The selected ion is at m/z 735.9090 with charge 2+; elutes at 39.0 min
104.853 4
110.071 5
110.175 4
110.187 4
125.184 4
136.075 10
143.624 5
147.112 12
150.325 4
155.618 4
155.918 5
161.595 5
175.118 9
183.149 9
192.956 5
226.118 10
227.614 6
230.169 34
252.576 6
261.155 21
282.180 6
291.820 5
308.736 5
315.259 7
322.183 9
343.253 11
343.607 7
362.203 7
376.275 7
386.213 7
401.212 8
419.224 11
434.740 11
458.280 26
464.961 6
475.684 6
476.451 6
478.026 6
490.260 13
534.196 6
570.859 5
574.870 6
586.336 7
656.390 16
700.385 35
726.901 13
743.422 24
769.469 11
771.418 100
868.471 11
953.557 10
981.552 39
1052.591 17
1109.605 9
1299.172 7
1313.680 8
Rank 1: [TMT6plex]-VQDAQPLVDTR
Confidence in the match: 0.85
PTMs: a TMT 6/10/11-plex tag on the N-terminus | Chemical formula: C60[13C]4H108N17[15N]O21 | Bond coverage: 4 of 10 | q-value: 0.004 | Source protein: Uncharacterized protein (A0ABI8A5N3) | Residues: 18-28 | Residues whose order the peaks leave open: V1-Q5, V8-T10
Ion assignments: [(771.418, "b5"), (981.552, "b7"), (700.385, "y6"), (230.169, "cleaved tag"), (743.422, "a5"), (490.260, "y4"), (726.901, "prec-H2O^2"), (868.471, "b6"), (953.557, "a7"), (175.118, "y1")]

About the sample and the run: The sample originates from Felis catus. Experimental condition: material: kidney cortex. The peptides result from digestion with trypsin. What were the spectra measured on? Orbitrap Fusion Lumos.